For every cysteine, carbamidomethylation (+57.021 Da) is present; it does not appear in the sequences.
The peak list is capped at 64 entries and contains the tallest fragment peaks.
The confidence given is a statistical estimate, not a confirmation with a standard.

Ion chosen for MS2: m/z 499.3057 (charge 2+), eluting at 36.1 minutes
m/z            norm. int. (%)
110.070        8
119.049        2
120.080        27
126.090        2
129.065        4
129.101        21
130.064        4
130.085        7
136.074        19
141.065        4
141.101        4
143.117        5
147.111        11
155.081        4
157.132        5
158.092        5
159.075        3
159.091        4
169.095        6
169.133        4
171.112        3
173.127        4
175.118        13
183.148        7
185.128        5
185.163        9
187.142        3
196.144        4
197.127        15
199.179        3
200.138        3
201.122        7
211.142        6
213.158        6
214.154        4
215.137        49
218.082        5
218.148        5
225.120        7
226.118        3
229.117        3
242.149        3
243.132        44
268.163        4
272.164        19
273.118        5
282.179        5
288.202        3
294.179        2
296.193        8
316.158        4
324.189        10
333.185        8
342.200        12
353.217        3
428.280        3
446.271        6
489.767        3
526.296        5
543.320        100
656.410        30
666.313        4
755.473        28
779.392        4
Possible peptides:
  ELVLPLTGR (99%)
Modifications: none; Chemical formula: C45H80N12O13; Calculated monoisotopic mass: 996.5968 Da; Error: +0.1 ppm; Matched intensity: 60%; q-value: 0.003
Interpreted peaks: internal-TG-H2O = 141.065, y1-NH3 = 158.092, internal-TG = 159.075, y1 = 175.118, internal-LP-CO = 183.148, internal-LV-CO = 185.163, internal-LP = 211.142, internal-LV = 213.158, a2 = 215.137, b2-H2O = 225.120, b2 = 243.132, y5 2+ = 272.164, y3-NH3 = 316.158, b3-H2O = 324.189, y3 = 333.185, b3 = 342.200, y4 = 446.271, y5-NH3 = 526.296, y5 = 543.320, y6 = 656.410, y7 = 755.473

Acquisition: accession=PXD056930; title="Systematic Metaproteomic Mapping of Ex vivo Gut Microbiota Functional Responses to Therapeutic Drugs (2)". Digestion: trypsin. The peptide ions were fragmented by HCD; the mass spectrometer was Orbitrap Exploris 480.